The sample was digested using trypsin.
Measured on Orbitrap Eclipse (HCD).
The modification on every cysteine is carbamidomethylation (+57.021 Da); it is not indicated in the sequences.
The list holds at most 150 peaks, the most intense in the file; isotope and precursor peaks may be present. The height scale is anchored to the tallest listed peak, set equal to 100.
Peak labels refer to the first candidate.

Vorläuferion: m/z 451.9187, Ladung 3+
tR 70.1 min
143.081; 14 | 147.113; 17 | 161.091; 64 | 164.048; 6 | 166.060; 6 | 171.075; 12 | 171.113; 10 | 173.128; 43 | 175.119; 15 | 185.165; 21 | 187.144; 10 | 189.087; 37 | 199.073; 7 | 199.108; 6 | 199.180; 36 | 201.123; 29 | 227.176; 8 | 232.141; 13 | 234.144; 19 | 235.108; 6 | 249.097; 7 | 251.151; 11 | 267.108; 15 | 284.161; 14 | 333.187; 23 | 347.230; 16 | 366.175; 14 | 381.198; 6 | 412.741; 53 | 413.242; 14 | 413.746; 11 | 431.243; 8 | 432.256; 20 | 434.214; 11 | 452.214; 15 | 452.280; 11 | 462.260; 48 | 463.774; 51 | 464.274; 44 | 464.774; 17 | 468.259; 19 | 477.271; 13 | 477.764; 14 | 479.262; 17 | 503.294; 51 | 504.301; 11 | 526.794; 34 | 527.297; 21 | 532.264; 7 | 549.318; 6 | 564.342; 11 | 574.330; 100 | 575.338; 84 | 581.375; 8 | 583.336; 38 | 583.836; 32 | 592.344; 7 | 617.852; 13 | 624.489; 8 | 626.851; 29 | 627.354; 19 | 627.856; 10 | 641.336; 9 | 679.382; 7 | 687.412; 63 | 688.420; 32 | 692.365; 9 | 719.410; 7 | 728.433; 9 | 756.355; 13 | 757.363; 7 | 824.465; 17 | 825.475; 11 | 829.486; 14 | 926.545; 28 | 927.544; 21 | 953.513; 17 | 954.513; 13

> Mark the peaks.
175.12 [y1]; 232.14 [y2]; 333.19 [y3]; 432.26 [y4]; 503.29 [y5]; 574.33 [y6]; 687.41 [y7]; 824.47 [y8]; 412.74 [y8++]; 953.51 [y9]; 526.79 [y10++]; 583.34 [y11++]; 626.85 [y12++]; 189.09 [b2]; 468.26 [y9-H2O++]; 617.85 [y12-H2O++]; 171.08 [b2-H2O]; 284.16 [b3-H2O]; 161.09 [a2]; 143.08 [int AA]; 171.11 [int AV]; 173.13 [int SL-CO]; 201.12 [int SL]; 249.10 [int EH-H2O]; 251.15 [int HL]; 267.11 [int EH]; 366.18 [int VEH]; 479.26 [int LVEH]; 413.24 [y8++ isotope]; 413.75 [y8++ 2nd isotope]; 504.30 [y5 isotope]; 527.30 [y10++ isotope]; 583.84 [y11++ isotope]; 627.35 [y12++ isotope]; 627.86 [y12++ 2nd isotope]; 688.42 [y7 isotope]; 825.48 [y8 isotope]; 954.51 [y9 isotope]

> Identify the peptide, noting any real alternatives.
TSLVEHLAAVTGR
How sure: 99%

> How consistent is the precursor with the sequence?
Theory gives m/z 451.9210; the error is then -5.1 ppm.

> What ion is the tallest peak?
That peak, m/z 574.330, is y6: the last 6 residues (AAVTGR), charge 1+.

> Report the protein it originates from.
Midasin (Mdn1, A0A9J7FJL6), residues 336 to 348; number of other genes with the same peptide: 1.

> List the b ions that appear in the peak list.
b2.